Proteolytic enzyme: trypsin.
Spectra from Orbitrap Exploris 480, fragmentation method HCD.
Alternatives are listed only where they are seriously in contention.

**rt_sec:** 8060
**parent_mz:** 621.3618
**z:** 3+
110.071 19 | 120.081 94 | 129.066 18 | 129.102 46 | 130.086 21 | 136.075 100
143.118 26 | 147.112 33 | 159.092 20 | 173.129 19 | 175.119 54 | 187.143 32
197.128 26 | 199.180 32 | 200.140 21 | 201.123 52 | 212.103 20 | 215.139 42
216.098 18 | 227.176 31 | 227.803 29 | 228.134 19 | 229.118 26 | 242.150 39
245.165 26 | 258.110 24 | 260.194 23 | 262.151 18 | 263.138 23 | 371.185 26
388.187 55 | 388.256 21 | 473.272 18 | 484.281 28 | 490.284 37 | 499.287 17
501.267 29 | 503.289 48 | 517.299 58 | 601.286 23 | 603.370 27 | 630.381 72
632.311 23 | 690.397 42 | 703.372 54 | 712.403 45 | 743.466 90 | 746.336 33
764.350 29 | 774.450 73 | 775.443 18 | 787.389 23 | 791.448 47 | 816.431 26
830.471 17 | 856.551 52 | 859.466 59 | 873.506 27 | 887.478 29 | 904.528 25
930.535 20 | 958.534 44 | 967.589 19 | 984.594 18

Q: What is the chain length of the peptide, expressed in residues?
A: Residues: 16.

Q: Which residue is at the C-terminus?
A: R (arginine).

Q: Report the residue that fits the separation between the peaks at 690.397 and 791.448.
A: Spacing 101.051 -> threonine (T), residue mass 101.048.

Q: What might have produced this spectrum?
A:
#1 VLDRLDFVLTSLMALR: 90%

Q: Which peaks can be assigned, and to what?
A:
F immonium: 120.081
y1: 175.119
b4: 484.281
y4: 490.284
y5: 603.370
y6: 690.397
b6: 712.403
y7: 791.448
b7: 859.466
y8: 904.528
a8: 930.535
b8: 958.534
Probable second peptide in the scan: LTEADAYLQILIEQLK/3 at m/z 621.02, with y1 147.112, b2 215.139, y2 260.194, y3 388.256, y4 517.299, b6 601.286, y5 630.381, y6 743.466, b7 764.350, y7 856.551